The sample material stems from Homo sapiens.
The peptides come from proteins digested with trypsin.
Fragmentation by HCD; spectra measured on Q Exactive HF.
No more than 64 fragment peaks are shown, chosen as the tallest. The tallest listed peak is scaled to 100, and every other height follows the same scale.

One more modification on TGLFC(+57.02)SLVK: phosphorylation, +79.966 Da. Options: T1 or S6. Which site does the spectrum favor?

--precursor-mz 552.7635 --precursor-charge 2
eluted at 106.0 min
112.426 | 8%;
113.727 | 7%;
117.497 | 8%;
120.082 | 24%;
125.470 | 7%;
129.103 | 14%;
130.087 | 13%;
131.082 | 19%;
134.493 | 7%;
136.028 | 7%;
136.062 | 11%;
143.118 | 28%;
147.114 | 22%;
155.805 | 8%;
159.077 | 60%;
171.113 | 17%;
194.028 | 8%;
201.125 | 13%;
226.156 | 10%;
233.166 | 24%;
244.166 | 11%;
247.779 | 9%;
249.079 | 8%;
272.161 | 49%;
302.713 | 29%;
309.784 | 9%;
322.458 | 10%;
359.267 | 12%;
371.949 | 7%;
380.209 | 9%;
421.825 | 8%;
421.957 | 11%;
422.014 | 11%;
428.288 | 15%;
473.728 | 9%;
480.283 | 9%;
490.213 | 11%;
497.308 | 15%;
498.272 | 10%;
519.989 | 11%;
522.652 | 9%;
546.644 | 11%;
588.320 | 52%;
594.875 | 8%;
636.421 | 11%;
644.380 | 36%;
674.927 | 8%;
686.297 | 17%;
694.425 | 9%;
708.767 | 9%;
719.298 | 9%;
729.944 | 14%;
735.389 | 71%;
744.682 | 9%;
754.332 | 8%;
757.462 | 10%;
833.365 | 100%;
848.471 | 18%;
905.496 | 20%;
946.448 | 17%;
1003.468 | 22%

Modification site S6, peptide TGLFC(+57.02)S(+79.97)LVK. b2+ at 159.077, b3+ at 272.161 and y6+ at 833.365 can be matched with the modification on S6, but not with it on T1.

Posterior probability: 0.99
Peaks accounted for:
mz,ion
120.08,F immonium
129.10,y1-H2O+
130.09,y1-NH3+
131.08,a2+
143.12,int(GL-CO)
147.11,y1+
159.08,b2+
171.11,int(GL)
244.17,a3+
272.16,b3+
359.27,y3+
428.29,y4-H3PO4+
473.73,y7++
588.32,y5-H3PO4+
686.30,y5+
735.39,y6-H3PO4+
833.37,y6+
848.47,y7-H3PO4+
905.50,y8-H3PO4+
946.45,y7+
1003.47,y8+